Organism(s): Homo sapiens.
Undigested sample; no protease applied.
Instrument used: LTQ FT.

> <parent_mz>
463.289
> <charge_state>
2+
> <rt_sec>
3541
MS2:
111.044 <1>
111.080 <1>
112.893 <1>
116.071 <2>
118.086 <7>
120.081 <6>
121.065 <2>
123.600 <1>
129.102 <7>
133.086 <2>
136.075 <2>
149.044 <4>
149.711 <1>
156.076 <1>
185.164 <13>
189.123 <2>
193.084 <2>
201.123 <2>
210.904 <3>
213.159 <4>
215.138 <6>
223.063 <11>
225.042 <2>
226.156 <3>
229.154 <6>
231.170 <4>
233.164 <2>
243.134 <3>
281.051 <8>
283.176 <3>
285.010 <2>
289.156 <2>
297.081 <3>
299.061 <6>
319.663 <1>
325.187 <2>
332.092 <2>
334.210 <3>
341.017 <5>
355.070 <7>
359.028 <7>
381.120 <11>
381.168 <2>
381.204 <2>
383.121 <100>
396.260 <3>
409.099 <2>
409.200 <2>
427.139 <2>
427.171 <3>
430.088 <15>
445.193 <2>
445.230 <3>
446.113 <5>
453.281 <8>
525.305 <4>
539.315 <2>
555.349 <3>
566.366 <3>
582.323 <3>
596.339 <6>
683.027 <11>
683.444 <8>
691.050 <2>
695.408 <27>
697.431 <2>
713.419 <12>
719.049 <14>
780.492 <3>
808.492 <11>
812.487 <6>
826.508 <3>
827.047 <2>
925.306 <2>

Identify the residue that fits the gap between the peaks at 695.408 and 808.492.
Peak-to-peak difference 113.084; matches leucine or isoleucine (L/I), residue mass 113.084.

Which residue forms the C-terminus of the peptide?
That is valine (V).

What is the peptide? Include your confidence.
1. IEKPGGIIV (0.98)

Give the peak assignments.
y1 118.086; y2 231.170; y6 555.349; y7 683.444; y8 812.487; b2 243.134; b5 525.305; b6 582.323; b7 695.408; b8 808.492; y2-H2O 213.159; a2 215.138; a8 780.492

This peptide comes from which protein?
Cytokine receptor-like factor 3 (CRLF3, Q8IUI8), residues 189 to 197.

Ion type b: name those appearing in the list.
b2, b5, b6, b7 and b8.